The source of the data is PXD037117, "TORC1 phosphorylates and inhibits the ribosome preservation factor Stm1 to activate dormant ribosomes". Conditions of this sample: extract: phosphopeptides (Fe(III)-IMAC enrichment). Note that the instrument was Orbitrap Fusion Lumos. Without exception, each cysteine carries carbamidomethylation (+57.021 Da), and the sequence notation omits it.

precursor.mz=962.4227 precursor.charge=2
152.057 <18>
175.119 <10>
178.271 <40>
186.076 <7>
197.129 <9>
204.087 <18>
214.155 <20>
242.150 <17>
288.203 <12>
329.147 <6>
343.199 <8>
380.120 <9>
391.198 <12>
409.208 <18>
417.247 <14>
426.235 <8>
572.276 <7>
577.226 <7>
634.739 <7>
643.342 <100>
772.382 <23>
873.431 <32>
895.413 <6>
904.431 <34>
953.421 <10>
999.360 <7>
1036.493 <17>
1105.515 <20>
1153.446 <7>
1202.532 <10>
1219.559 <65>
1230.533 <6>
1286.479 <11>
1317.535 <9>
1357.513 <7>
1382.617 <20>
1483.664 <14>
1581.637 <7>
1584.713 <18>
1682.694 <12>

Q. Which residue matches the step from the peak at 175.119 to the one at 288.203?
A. It works out to 113.084, which fits leucine or isoleucine (L/I) (residue mass 113.084).

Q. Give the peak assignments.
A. y1 (175.119); a2 (214.155); b2 (242.150); y2 (288.203); b3 (343.199); y3 (417.247); b4-H2O (426.235); y5 (643.342); y6 (772.382); y7 (873.431); p-H2O++ (953.421); y8 (1036.493); y9-H3PO4 (1105.515); y10-H3PO4 (1219.559); y10 (1317.535); y11-H3PO4 (1382.617); y12-H3PO4 (1483.664); y12 (1581.637); y13-H3PO4 (1584.713); y13 (1682.694)

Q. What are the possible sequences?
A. QLTTYNS[Phospho]YTEPEELR (prob. 99%)

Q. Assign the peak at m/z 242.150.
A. m/z 242.150 corresponds to b2, i.e. the first 2 residues (QL), charge 1+.

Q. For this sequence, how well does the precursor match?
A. A theoretical m/z of 962.4222 puts the error at +0.5 ppm.

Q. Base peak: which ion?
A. m/z 643.342 is identified as y5, representing the last 5 residues (PEELR), charge 1+.

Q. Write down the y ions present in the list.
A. y1, y2, y3, y5, y6, y7, y8, y10, y12 and y13.